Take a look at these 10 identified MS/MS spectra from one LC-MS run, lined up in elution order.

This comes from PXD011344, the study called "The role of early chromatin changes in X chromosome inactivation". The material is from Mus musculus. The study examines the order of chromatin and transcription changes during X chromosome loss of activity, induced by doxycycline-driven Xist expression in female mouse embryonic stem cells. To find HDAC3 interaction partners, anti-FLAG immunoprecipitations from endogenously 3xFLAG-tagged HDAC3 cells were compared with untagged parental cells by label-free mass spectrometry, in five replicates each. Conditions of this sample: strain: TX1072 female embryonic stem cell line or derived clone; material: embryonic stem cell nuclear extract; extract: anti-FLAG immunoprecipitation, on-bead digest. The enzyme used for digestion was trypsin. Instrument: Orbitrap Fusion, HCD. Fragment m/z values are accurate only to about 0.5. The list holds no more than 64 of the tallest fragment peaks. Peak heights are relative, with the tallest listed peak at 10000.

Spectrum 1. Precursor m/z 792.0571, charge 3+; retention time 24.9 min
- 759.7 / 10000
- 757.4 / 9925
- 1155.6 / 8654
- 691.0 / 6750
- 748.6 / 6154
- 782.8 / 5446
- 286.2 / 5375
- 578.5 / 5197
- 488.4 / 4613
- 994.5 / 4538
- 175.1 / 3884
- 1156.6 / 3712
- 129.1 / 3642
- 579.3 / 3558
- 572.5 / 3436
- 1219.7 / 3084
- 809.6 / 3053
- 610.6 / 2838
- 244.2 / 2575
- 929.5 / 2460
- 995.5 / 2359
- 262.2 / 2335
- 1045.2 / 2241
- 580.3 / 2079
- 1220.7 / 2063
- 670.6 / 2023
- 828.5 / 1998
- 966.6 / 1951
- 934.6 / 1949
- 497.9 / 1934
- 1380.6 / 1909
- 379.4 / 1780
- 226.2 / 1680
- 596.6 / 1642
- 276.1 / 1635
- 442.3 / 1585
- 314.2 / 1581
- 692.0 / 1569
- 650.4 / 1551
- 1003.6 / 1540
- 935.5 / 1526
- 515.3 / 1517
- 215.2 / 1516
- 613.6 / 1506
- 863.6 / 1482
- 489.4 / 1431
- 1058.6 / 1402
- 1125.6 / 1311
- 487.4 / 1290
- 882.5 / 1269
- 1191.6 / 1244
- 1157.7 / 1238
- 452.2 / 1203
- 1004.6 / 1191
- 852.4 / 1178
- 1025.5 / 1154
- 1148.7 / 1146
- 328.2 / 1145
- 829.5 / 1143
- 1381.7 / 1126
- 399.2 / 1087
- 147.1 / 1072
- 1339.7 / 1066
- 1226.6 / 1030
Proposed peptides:
  (+42.01)-SRPPPTGKMPGAPETAPGDGAGAGR [0.85]
Assignments: {"175.1": "y1", "488.4": "y6", "757.4": "y9", "379.4": "y9^2", "828.5": "y10", "929.5": "y11", "1058.6": "y12", "1155.6": "y13", "578.5": "y13^2", "1226.6": "y14", "1380.6": "y16", "691.0": "y16^2", "1045.2": "y23^2", "286.2": "b2", "863.6": "b8", "994.5": "b9", "497.9": "b9^2", "1148.7": "b11", "1219.7": "b12", "610.6": "b12^2", "809.6": "b16^2", "572.5": "b17^3", "215.2": "y2-NH3", "489.4": "y6 13C", "829.5": "y10 13C", "995.5": "b9 13C", "1156.6": "y13 13C", "1220.7": "b12 13C", "1381.7": "y16 13C"}

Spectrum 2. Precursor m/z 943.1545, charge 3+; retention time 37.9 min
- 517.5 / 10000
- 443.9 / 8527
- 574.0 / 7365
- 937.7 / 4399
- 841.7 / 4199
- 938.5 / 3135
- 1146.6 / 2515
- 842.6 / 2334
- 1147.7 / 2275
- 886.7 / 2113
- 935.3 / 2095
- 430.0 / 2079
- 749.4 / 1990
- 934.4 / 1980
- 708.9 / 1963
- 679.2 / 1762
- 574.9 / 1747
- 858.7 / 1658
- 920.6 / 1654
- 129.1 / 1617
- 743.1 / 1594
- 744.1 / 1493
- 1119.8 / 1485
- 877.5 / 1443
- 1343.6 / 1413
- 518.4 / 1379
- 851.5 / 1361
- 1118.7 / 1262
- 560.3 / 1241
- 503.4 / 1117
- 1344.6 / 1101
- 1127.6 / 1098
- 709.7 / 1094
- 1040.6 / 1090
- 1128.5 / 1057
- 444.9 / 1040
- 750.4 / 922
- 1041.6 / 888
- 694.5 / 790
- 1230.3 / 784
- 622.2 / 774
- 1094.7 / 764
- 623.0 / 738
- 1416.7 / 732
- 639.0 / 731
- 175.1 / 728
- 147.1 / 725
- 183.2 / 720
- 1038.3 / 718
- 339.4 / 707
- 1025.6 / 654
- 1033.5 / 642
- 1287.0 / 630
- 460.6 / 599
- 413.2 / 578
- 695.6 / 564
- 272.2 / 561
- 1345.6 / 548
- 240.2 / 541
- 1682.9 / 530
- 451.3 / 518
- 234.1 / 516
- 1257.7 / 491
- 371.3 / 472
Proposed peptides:
  RQQPAPAHFLPIQSESSTFDRVTSK [0.99]
Assignments: {"147.1": "y1", "234.1": "y2", "1040.6": "y9", "1127.6": "y10", "1343.6": "y12", "841.7": "y15^2", "413.2": "b3", "749.4": "b7", "443.9": "b8^2", "1033.5": "b9", "517.5": "b9^2", "1146.6": "b10", "574.0": "b10^2", "622.2": "b11^2", "679.2": "b12^2", "743.1": "b13^2", "1119.8": "b20^2", "1682.9": "b15-H2O", "129.1": "a1 or y1-H2O", "750.4": "b7 13C", "1041.6": "y9 13C", "1147.7": "b10 13C", "1344.6": "y12 13C"}

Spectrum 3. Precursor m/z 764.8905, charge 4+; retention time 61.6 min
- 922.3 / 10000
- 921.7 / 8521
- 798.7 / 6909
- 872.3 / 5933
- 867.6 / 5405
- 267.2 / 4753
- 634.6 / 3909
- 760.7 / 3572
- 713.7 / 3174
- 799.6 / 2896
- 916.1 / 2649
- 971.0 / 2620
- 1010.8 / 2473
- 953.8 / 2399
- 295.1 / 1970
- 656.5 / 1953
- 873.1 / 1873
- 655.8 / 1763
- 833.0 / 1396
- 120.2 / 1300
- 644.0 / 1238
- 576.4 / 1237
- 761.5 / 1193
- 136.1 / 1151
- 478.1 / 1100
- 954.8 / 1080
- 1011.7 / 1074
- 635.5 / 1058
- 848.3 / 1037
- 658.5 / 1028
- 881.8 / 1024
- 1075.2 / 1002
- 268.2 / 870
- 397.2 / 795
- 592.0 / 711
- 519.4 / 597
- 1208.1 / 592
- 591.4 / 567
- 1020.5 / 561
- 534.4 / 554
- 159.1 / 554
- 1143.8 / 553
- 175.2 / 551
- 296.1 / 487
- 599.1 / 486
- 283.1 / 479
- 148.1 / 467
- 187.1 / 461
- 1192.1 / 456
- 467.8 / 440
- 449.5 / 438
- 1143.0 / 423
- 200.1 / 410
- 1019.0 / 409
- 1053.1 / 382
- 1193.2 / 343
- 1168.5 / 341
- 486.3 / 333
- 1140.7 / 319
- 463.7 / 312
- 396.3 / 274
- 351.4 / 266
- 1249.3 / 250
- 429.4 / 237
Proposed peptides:
  FFYGKEHQNYFGIDENLGPVAVSIRR [0.99]
Assignments: {"175.2": "y1", "351.4": "y6^2", "449.5": "y8^2", "478.1": "y9^2", "534.4": "y10^2", "591.4": "y11^2", "655.8": "y12^2", "713.7": "y13^2", "798.7": "y15^2", "872.3": "y16^2", "953.8": "y17^2", "1010.8": "y18^2", "1143.0": "y20^2", "848.3": "y22^3", "867.6": "y23^3", "921.7": "y24^3", "295.1": "b2", "519.4": "b8^2", "576.4": "b9^2", "1020.5": "b8-NH3", "267.2": "a2", "760.7": "precursor-H2O^4", "120.2": "immonium F", "136.1": "immonium Y"}

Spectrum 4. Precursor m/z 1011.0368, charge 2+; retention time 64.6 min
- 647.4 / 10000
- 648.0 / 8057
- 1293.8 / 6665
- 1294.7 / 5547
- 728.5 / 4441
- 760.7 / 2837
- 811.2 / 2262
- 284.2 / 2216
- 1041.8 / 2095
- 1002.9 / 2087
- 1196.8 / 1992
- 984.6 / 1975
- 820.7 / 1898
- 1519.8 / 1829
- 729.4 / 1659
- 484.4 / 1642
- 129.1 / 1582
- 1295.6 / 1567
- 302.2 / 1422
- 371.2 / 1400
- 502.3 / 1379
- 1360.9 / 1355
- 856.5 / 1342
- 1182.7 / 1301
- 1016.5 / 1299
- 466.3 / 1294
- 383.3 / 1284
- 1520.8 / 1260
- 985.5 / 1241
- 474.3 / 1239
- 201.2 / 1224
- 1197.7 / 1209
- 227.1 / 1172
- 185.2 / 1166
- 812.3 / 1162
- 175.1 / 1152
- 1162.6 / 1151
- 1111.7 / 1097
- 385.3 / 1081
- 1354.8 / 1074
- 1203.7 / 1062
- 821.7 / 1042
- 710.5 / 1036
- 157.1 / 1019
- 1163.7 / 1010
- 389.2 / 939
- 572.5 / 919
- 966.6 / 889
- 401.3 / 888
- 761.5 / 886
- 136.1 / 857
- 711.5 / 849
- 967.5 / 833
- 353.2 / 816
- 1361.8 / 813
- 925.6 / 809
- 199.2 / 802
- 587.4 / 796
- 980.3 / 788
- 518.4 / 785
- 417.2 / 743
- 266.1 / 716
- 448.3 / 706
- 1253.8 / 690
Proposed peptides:
  LSTVTPEPPSPSQLLQNGR [0.99]
Assignments: {"175.1": "y1", "474.3": "y4", "587.4": "y5", "1196.8": "y11", "1293.8": "y12", "647.4": "y12^2", "1519.8": "y14", "760.7": "y14^2", "811.2": "y15^2", "201.2": "b2", "302.2": "b3", "401.3": "b4", "502.3": "b5", "728.5": "b7", "157.1": "y1-H2O", "284.2": "b3-H2O", "383.3": "b4-H2O", "484.4": "b5-H2O", "710.5": "b7-H2O", "729.4": "b7 13C", "1197.7": "y11 13C", "1294.7": "y12 13C", "1520.8": "y14 13C"}

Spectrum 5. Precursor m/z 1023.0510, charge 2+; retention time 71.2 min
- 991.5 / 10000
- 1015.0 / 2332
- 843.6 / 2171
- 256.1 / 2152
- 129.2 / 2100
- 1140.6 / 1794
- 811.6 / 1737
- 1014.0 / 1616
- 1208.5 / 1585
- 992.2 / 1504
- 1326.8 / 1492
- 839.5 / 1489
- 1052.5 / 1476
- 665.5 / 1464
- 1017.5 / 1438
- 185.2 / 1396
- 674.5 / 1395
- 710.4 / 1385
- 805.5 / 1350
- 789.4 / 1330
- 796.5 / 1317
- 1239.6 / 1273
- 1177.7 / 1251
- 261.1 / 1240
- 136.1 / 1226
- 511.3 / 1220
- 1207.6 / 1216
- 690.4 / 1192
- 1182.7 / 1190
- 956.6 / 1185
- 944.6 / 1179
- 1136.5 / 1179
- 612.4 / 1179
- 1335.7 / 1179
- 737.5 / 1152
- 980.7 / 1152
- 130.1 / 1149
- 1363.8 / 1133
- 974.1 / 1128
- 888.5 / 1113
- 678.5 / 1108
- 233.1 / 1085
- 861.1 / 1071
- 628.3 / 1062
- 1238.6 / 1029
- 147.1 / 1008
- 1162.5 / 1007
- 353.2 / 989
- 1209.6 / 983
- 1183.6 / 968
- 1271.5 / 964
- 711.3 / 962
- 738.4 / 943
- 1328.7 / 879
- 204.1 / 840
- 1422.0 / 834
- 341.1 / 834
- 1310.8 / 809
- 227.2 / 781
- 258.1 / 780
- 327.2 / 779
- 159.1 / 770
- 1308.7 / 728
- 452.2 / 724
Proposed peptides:
  FLVHNVKELEVLLM(+15.99)CNK [0.99]
Assignments: {"147.1": "y1", "511.3": "y4", "737.5": "y6", "1207.6": "y10", "1335.7": "y11", "843.6": "y14^2", "710.4": "b6", "1308.7": "b11", "129.2": "y1-H2O", "233.1": "a2", "261.1": "y2 or b2", "1014.0": "precursor-H2O^2"}

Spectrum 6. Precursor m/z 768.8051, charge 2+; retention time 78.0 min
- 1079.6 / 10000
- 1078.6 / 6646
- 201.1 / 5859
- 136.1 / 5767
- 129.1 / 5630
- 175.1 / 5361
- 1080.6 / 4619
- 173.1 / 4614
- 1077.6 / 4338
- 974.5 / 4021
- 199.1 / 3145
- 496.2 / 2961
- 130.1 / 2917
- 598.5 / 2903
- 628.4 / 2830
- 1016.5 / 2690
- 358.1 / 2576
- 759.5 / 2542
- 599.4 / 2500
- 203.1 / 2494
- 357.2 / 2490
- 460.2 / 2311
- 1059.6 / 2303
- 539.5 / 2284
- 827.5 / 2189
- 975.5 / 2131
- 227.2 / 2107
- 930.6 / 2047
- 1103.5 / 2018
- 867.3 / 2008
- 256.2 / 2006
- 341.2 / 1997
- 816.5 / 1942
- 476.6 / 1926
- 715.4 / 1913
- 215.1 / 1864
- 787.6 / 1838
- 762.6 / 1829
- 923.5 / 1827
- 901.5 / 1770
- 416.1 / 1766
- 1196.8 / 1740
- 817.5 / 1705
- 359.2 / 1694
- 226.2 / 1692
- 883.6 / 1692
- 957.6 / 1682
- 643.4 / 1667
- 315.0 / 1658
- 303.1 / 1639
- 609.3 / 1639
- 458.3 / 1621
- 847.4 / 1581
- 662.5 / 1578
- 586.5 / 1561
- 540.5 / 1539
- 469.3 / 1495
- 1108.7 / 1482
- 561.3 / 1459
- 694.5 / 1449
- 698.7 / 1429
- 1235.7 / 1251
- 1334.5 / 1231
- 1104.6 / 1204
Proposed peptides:
  MACGAEFSMLMDCK [0.90]
Assignments: {"496.2": "y4", "609.3": "y5", "827.5": "y7", "974.5": "y8", "1103.5": "y9", "1334.5": "y12", "203.1": "b2", "129.1": "y1-H2O", "416.1": "b5-H2O", "175.1": "a2", "975.5": "y8 13C", "1104.6": "y9 13C"}

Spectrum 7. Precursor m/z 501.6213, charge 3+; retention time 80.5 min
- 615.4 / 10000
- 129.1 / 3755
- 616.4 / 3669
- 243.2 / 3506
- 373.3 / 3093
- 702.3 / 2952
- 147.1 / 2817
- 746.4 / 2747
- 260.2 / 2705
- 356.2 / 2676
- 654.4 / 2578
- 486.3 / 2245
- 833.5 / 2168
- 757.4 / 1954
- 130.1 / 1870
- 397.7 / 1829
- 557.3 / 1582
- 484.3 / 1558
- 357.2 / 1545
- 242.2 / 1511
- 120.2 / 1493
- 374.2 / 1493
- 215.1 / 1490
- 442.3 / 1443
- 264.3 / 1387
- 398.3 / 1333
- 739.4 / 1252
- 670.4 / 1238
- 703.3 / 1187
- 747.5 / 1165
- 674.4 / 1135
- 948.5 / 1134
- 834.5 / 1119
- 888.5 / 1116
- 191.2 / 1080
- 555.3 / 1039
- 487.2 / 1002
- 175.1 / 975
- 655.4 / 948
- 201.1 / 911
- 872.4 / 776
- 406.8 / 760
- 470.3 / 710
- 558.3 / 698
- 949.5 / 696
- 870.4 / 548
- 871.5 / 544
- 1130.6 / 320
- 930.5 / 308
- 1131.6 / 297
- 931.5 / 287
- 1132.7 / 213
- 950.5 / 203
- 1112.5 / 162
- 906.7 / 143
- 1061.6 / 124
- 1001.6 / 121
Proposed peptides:
  LKEALDSMLELLK [0.99]
Assignments: {"147.1": "y1", "260.2": "y2", "373.3": "y3", "615.4": "y5", "746.4": "y6", "833.5": "y7", "948.5": "y8", "1061.6": "y9", "242.2": "b2", "442.3": "b4", "555.3": "b5", "670.4": "b6", "757.4": "b7", "888.5": "b8", "1001.6": "b9", "1130.6": "b10", "129.1": "y1-H2O", "243.2": "y2-NH3", "356.2": "y3-NH3", "484.3": "y4-H2O", "930.5": "y8-H2O", "739.4": "b7-H2O", "870.4": "b8-H2O", "616.4": "y5 13C", "747.5": "y6 13C", "834.5": "y7 13C", "949.5": "y8 13C"}

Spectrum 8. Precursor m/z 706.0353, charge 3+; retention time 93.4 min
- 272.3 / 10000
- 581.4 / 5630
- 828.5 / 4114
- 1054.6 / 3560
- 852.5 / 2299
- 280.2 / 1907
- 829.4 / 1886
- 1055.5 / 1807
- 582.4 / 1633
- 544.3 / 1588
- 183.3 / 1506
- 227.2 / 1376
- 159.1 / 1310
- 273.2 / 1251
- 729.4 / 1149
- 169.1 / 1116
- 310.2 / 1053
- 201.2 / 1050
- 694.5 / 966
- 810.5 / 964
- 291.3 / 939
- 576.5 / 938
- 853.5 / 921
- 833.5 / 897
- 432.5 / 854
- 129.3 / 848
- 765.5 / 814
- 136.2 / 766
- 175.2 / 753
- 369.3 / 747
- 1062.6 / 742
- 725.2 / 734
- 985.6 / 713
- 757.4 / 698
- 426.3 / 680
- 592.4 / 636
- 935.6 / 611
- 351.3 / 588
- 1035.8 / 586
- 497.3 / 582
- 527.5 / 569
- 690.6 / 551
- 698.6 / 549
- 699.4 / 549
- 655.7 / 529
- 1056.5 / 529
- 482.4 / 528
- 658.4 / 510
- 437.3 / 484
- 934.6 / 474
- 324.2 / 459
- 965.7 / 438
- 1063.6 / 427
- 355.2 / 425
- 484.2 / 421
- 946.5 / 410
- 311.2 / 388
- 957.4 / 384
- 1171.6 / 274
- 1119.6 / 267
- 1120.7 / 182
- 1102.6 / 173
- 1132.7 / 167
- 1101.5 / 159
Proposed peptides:
  APAWATMVPEPISALPPDPR [0.99]
Assignments: {"175.2": "y1", "272.3": "y2", "484.2": "y4", "581.4": "y5", "291.3": "y5^2", "694.5": "y6", "765.5": "y7", "852.5": "y8", "1062.6": "y10", "169.1": "b2", "426.3": "b4", "497.3": "b5", "729.4": "b7", "828.5": "b8", "1054.6": "b10", "576.5": "b11^2", "369.3": "y3-H2O", "810.5": "y15^2 or b8-H2O", "159.1": "immonium W", "582.4": "y5 13C", "829.4": "b8 13C", "853.5": "y8 13C", "1055.5": "b10 13C", "1063.6": "y10 13C"}

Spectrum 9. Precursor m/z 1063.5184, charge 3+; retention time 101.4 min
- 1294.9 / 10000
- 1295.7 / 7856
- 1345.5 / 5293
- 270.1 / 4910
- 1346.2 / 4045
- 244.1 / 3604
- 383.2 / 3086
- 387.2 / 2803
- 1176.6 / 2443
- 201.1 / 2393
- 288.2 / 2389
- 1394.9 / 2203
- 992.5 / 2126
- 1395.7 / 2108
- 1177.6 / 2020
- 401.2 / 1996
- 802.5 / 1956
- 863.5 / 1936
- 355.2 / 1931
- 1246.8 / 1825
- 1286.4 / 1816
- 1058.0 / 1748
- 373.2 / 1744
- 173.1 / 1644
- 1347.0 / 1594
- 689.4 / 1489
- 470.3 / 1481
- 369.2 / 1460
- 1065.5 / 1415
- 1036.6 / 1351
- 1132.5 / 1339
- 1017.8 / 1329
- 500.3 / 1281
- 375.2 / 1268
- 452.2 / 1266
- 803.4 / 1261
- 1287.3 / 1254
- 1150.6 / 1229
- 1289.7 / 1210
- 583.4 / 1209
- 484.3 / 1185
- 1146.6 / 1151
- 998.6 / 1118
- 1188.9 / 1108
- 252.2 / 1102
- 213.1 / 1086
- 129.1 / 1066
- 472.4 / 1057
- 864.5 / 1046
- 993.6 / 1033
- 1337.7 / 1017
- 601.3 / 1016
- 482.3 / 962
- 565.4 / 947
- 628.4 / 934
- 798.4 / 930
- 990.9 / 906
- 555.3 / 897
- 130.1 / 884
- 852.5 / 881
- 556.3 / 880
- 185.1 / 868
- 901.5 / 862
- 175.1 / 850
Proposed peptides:
  ISSIVTPDLDDNKAEEGDILAECINSAMPK [0.90]
Assignments: {"244.1": "y2", "375.2": "y3", "992.5": "y9", "1176.6": "y11", "1289.7": "y12", "1294.9": "y24^2", "1345.5": "y25^2", "1394.9": "y26^2", "201.1": "b2", "288.2": "b3", "401.2": "b4", "500.3": "b5", "601.3": "b6", "129.1": "y1-H2O", "1065.5": "y20-H2O^2", "270.1": "b3-H2O", "383.2": "b4-H2O", "482.3": "b5-H2O", "583.4": "b6-H2O", "173.1": "a2", "373.2": "a4", "472.4": "a5", "863.5": "y8 or y24^3", "993.6": "y9 13C", "1177.6": "y11 13C"}

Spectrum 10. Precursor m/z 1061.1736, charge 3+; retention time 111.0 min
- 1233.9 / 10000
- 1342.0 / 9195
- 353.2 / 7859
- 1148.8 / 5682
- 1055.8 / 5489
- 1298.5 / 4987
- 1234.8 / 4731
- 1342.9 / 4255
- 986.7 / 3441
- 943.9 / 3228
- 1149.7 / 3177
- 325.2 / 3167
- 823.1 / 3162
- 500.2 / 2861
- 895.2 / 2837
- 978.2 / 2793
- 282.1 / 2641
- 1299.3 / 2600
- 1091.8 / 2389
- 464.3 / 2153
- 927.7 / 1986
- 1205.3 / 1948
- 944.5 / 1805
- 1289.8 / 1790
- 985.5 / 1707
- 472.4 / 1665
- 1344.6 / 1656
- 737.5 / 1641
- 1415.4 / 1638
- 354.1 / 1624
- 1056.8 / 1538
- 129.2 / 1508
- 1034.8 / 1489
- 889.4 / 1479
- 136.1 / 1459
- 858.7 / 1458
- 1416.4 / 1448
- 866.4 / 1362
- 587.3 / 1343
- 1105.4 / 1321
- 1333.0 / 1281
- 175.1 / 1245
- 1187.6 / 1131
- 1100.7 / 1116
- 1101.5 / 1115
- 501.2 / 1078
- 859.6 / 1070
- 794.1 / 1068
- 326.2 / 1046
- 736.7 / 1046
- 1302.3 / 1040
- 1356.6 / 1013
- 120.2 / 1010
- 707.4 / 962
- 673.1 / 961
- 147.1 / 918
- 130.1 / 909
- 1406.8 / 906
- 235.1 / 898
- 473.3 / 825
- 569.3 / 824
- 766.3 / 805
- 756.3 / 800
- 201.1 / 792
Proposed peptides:
  (-17.03)-QIGAFSEGINNLTHMLKEDDMFKDFAAR [0.99]
Assignments: {"175.1": "y1", "464.3": "y4", "707.4": "y6", "985.5": "y8", "1344.6": "y11", "927.7": "y15^2", "978.2": "y16^2", "1034.8": "y17^2", "1091.8": "y18^2", "1148.8": "y19^2", "766.3": "y19^3", "1205.3": "y20^2", "1233.9": "y21^2", "823.1": "y21^3", "1298.5": "y22^2", "1342.0": "y23^2", "1415.4": "y24^2", "943.9": "y24^3", "986.7": "y26^3", "282.1": "b3", "353.2": "b4", "500.2": "b5", "587.3": "b6", "1302.3": "b23^2", "569.3": "b6-H2O", "756.3": "b8-NH3", "325.2": "a4", "120.2": "immonium F", "354.1": "b4 13C", "501.2": "b5 13C"}